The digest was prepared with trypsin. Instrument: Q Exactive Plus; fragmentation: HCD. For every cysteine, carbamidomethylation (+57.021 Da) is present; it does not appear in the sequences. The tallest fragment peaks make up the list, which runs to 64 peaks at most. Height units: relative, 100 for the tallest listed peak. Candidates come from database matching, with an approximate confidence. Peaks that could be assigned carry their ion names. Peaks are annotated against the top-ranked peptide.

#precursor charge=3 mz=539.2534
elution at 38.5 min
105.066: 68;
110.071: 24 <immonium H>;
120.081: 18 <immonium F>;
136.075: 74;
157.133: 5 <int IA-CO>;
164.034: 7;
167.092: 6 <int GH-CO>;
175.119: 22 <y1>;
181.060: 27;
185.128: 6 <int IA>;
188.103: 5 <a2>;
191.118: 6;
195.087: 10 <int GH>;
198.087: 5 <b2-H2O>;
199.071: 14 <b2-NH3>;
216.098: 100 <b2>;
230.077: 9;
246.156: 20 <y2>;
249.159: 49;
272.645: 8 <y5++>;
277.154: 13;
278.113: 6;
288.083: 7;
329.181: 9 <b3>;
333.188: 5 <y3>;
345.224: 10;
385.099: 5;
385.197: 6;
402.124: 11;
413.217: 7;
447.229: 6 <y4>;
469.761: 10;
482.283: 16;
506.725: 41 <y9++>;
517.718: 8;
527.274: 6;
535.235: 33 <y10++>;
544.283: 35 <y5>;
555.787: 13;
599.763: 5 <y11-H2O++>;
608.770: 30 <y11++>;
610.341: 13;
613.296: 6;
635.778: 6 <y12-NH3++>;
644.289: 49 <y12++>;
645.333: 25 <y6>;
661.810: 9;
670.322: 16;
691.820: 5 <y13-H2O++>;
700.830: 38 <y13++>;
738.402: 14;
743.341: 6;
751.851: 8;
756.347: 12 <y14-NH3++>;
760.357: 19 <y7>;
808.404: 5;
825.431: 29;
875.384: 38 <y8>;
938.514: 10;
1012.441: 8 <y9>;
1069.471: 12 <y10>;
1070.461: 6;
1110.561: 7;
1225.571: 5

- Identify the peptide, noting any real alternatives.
  SQIAFGHDDTPNSAR 0.99

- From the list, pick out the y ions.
  y1, y2, y3, y4, y5, y6, y7, y8, y9, y10, y11, y12 and y13.

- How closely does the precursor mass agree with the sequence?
  The calculated value is m/z 539.2535, and the resulting error is -0.2 ppm.

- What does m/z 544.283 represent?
  The peak at m/z 544.283 is y5: the last 5 residues (PNSAR), charge 1+.

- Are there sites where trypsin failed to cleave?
  It has none.